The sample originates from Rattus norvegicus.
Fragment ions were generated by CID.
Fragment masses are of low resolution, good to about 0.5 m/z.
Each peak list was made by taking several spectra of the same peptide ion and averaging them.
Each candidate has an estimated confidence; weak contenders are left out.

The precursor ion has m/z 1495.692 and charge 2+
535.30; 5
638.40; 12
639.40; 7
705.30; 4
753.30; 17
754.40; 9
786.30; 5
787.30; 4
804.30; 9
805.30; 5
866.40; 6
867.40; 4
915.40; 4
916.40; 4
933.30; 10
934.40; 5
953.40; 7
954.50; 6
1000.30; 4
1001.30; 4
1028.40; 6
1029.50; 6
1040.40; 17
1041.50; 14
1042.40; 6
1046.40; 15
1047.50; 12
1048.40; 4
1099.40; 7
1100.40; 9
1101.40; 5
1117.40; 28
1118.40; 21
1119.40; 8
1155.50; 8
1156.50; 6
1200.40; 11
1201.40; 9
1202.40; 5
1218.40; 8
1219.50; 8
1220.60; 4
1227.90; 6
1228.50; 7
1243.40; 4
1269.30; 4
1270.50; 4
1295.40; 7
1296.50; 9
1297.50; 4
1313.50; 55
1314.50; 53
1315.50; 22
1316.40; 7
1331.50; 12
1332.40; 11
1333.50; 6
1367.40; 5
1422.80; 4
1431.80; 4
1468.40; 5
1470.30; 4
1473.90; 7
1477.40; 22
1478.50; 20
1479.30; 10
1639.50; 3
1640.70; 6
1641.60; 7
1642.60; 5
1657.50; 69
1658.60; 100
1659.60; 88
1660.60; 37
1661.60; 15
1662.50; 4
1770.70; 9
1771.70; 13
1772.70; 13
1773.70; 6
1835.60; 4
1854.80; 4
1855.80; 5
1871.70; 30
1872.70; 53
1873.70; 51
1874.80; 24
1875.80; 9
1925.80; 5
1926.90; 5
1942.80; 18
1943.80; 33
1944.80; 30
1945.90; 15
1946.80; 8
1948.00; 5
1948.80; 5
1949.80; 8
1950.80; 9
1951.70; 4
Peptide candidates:
* AGQYDGLVELATICALCNDSSLDFNETK 99%
Mods: none; Elemental formula: C127H200N32O47S2; Matched intensity: 52%; Bond coverage: 14 of 27; Organism: Rattus norvegicus; Order not shown by the fragments: A1-D5, G6-L7, C14-N18, F24-K28
Marked peaks: 1659.60 -> y15 | 1313.50 -> b13-H2O | 1314.50 -> b13-H2O 13C | 1873.70 -> y17 | 1660.60 -> y15 13C | 1944.80 -> y18 | 1117.40 -> b11 | 1874.80 -> y17 13C | 1118.40 -> b11 13C | 753.30 -> y6 | 1040.40 -> y9 | 1046.40 -> b10 | 1945.90 -> y18 13C | 1041.50 -> y9 13C | 1772.70 -> y16 | 638.40 -> y5 | 1047.50 -> b10 13C | 1331.50 -> b13 | 1332.40 -> b13 13C | 1200.40 -> b12-H2O or y22 2+ | 933.30 -> b9 | 754.40 -> y6 13C | 1100.40 -> b11-NH3 | 804.30 -> b8 | 1219.50 -> y23-H2O 2+ | 1155.50 -> y10 | 1218.40 -> b12 | 1099.40 -> b11-H2O | 953.40 -> y8 | 1228.50 -> y23 2+ | 1641.60 -> y15-H2O | 1156.50 -> y10 13C | 866.40 -> y7 | 1028.40 -> b10-H2O | 1773.70 -> y16 13C | 954.50 -> y8 13C | 1101.40 -> b11-NH3 13C | 934.40 -> b9 13C | 786.30 -> b8-H2O | 805.30 -> b8 13C | 916.40 -> b9-NH3 | 705.30 -> b7 | 915.40 -> b9-H2O | 867.40 -> y7 13C